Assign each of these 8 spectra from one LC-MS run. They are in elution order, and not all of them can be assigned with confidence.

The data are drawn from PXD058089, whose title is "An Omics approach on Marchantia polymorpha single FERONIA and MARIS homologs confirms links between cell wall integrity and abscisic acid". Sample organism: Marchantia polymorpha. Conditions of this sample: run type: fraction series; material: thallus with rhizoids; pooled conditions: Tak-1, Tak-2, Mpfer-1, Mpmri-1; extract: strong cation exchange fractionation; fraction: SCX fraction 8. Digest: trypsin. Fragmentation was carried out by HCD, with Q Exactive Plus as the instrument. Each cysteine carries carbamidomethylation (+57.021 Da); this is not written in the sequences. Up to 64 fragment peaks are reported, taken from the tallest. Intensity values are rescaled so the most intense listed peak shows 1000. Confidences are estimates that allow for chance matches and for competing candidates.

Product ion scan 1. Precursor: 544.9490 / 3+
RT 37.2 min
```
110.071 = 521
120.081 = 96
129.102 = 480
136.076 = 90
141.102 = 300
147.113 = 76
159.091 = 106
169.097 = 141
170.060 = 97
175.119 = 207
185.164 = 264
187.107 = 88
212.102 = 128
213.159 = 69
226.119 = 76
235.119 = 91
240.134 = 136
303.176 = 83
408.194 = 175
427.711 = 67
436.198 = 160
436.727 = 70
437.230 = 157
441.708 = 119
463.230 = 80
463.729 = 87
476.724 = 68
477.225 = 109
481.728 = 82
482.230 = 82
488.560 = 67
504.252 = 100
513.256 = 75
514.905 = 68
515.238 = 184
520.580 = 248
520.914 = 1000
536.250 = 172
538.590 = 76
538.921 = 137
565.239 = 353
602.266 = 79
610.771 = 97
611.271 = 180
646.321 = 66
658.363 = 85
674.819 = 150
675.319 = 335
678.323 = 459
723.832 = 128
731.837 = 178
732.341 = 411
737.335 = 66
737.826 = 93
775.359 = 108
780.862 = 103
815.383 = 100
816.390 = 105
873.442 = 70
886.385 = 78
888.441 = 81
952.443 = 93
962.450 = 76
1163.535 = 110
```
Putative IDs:
1) IVEKP[+15.9949]DNYNQIQR	doubtful
Peaks accounted for: 136.076: imm Y, 175.119: y1+, 185.164: a2+, 213.159: b2+, 303.176: y2+, 646.321: y10++, 658.363: y5+, 1163.535: y9+

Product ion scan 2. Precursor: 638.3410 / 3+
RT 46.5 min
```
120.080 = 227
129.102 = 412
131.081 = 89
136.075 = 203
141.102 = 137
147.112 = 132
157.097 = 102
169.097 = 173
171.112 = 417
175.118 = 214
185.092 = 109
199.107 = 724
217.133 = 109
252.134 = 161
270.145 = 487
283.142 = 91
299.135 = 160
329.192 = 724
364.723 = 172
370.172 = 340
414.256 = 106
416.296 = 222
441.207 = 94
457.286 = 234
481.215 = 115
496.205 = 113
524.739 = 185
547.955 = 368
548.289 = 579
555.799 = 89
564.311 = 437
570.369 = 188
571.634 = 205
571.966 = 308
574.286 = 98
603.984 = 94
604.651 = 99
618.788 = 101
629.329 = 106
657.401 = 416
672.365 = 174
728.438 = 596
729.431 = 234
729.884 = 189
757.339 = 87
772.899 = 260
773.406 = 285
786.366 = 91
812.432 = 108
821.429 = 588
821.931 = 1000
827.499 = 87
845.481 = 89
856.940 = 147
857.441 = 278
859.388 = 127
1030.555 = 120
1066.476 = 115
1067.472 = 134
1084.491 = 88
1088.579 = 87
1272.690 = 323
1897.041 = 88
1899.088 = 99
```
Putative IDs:
1) TPAPSNAPSSSSVASLKPGR selected as M+2	confident
Peaks accounted for: 141.102: internal PA-CO, 157.097: internal PS-CO, 169.097: internal PA, 171.112: a2+, 175.118: y1+, 185.092: internal PS, 199.107: b2+, 252.134: b3-H2O+, 270.145: b3+, 283.142: internal NAP, 299.135: internal PSN, 329.192: y3+, 364.723: y7++, 370.172: internal APSN, 414.256: y8++, 457.286: y4+, 547.955: y17+++, 548.289: y17+++ 13C, 570.369: y5+, 571.634: y18+++, 571.966: y18+++ 13C, 603.984: y19+++, 657.401: y6+, 672.365: y14++, 728.438: y7+, 772.899: y16++, 773.406: y16++ 13C, 821.429: y17++, 821.931: y17++ 13C, 827.499: y8+, 856.940: y18++, 857.441: y18++ 13C, 1066.476: b12-H2O+, 1067.472: b12-H2O+ 13C, 1084.491: b12+, 1272.690: y13+

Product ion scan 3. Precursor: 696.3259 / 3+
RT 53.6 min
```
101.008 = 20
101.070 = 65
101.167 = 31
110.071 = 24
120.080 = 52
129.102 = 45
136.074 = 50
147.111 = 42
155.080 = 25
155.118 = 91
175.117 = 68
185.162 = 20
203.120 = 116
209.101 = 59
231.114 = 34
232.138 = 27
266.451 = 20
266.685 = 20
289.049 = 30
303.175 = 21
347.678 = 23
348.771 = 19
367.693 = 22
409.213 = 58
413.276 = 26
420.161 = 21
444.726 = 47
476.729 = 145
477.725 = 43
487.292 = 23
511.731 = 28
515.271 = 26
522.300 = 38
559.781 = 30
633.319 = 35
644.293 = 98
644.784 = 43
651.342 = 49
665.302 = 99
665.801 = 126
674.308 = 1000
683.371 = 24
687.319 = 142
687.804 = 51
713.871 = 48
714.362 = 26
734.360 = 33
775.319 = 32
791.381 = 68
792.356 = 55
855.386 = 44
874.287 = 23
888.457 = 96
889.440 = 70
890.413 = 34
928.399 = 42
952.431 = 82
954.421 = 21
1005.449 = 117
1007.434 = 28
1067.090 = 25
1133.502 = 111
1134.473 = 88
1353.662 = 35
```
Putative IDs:
1) VMQRPYDDQPGM[+15.9949]EIYAR selected as M+2	fairly confident
Peaks accounted for: 101.070: imm Q, 136.074: imm Y, 175.117: y1+, 203.120: a2+, 231.114: b2+, 409.213: y3+, 444.726: y8-CH4SO++, 476.729: y8++, 515.271: b4+, 522.300: y4+, 633.319: y5-H2O+, 644.293: b11++, 651.342: y5+, 855.386: y7+, 888.457: y8-CH4SO+, 890.413: b7+, 952.431: y8+, 1005.449: b8+, 1133.502: b9+

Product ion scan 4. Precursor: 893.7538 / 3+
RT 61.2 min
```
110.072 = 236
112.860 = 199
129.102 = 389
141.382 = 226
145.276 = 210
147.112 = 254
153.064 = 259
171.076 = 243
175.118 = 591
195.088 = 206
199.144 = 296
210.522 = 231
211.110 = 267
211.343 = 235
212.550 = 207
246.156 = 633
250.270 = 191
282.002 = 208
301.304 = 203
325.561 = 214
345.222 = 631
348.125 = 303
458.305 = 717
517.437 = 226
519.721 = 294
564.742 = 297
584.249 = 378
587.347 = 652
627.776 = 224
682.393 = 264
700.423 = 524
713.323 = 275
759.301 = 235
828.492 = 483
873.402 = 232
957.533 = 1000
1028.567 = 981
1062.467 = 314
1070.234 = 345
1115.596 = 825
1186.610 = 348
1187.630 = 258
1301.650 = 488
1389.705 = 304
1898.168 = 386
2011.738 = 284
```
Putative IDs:
1) NGFHQAGSSSTAGSSDASAEQIEIVAR selected as M+2	fairly confident
Peaks accounted for: 110.072: imm H, 175.118: y1+, 246.156: y2+, 345.222: y3+, 458.305: y4+, 564.742: b12-NH3++, 584.249: b5+, 587.347: y5+, 700.423: y6+, 828.492: y7+, 957.533: y8+, 1028.567: y9+, 1115.596: y10+, 1301.650: y12+

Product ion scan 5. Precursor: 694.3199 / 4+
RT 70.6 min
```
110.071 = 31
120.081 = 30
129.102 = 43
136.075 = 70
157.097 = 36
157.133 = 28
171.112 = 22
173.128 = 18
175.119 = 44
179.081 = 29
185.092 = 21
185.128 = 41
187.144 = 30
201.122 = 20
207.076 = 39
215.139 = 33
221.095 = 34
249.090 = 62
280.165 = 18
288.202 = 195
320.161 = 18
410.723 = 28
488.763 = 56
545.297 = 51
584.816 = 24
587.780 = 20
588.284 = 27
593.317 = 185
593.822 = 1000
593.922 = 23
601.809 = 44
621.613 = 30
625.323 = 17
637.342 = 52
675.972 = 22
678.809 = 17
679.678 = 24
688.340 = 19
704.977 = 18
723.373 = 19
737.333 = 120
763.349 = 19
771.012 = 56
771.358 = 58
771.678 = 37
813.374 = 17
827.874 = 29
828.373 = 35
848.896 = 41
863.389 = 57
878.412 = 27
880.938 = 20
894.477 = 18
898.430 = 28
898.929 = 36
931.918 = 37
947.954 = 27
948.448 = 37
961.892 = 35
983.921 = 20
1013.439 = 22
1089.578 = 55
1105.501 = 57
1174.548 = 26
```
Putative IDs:
1) M[+15.9949]TTLTPSYHAENYSPEDNRFDLR selected as M+1	confident
Peaks accounted for: 110.071: imm H, 120.081: imm F, 136.075: imm Y, 175.119: y1+, 185.092: b2-CH4SO+, 221.095: a2+, 249.090: b2+, 288.202: y2+, 410.723: y6++, 621.613: y15+++, 675.972: y16+++, 704.977: y17+++, 737.333: y18+++, 771.012: y19+++, 827.874: y13++, 828.373: y13++ 13C, 863.389: y14++, 931.918: y15++, 1013.439: y16++, 1105.501: y18++

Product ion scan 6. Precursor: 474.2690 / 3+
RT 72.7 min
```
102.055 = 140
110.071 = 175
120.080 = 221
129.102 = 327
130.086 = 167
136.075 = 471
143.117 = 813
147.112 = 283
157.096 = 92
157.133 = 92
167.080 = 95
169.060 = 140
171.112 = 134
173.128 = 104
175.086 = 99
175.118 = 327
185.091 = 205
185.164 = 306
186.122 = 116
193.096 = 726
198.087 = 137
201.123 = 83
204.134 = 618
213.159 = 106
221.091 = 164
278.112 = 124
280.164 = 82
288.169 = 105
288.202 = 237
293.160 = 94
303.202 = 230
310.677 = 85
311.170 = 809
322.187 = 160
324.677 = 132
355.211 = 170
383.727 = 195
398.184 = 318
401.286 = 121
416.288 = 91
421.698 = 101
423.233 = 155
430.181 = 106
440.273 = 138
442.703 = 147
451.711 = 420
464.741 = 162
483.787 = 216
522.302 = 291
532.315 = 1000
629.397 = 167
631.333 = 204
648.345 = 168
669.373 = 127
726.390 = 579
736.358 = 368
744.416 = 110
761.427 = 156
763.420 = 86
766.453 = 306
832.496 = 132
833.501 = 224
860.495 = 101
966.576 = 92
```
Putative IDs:
1) EGGIPSIHNVLVGK selected as M+1	confident
Peaks accounted for: 102.055: a1+, 110.071: imm H, 129.102: y1-H2O+, 130.086: y1-NH3+, 147.112: y1+, 169.060: b2-H2O+, 186.122: y2-H2O+, 204.134: y2+, 303.202: y3+, 383.727: y7++, 416.288: y4+, 440.273: y8++, 483.787: y9++, 532.315: y10++, 629.397: y6+, 648.345: internal PSIHNV, 766.453: y7+, 966.576: y9+

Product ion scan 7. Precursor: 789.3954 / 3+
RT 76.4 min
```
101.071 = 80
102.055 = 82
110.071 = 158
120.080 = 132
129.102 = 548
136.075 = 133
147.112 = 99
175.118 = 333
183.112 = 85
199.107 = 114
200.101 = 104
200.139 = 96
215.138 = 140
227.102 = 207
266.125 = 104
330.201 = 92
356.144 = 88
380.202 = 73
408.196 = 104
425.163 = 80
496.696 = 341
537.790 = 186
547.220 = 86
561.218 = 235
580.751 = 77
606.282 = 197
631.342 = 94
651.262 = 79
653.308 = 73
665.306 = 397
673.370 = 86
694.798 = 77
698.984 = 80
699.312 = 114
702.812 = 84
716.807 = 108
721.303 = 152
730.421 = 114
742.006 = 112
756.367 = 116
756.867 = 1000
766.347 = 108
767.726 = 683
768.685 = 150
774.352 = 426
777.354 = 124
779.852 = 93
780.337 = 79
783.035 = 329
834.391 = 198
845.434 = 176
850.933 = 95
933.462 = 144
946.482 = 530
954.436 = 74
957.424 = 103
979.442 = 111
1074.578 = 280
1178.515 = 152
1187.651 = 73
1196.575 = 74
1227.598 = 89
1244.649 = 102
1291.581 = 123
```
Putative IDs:
1) RM[+15.9949]DFVPEESAIKTDVIEVDR selected as M+1	fairly confident
Peaks accounted for: 102.055: imm E, 120.080: imm F, 175.118: y1+, 356.144: internal PEE, 537.790: y9++, 580.751: b10-H2O++, 631.342: y5+, 665.306: b5+, 673.370: y12++, 730.421: y6+, 767.726: precursor-CH4SO+++, 845.434: y7+, 850.933: y15++, 946.482: y8+, 1074.578: y9+, 1178.515: b10+, 1187.651: y10+, 1227.598: b11-CH4SO+, 1291.581: b11+

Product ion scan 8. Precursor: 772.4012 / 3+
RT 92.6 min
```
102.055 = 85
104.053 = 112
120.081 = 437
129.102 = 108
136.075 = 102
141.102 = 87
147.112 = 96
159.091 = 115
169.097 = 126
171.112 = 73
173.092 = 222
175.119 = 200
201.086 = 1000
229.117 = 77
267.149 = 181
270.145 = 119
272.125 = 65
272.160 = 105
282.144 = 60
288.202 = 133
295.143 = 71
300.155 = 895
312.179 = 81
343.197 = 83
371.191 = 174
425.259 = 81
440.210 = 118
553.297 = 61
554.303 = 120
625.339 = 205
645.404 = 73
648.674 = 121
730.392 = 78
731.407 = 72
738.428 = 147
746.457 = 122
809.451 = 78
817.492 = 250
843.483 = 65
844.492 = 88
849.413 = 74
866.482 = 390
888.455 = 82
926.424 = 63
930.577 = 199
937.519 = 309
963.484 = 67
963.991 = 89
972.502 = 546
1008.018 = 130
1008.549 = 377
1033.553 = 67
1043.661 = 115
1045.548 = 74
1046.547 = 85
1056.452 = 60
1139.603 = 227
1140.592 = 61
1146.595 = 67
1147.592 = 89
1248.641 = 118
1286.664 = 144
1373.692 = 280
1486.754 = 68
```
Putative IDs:
1) AEVAPATSTLSFMAAGALAEIHR selected as M+1	confident
Peaks accounted for: 102.055: imm E, 104.053: imm M, 120.081: imm F, 141.102: internal AP-CO, 169.097: internal AP, 171.112: internal VA, 173.092: a2+, 175.119: y1+, 201.086: b2+, 229.117: internal EV, 270.145: internal PAT, 272.160: a3+, 282.144: b3-H2O+, 300.155: b3+, 312.179: y2+, 343.197: a4+, 371.191: b4+, 425.259: y3+, 554.303: y4+, 625.339: y5+, 738.428: y6+, 866.482: y8+, 888.455: y17++, 937.519: y9+, 963.991: y19-NH3++, 972.502: y19++, 1008.018: y20++, 1008.549: y10+, 1139.603: y11+, 1286.664: y12+, 1373.692: y13+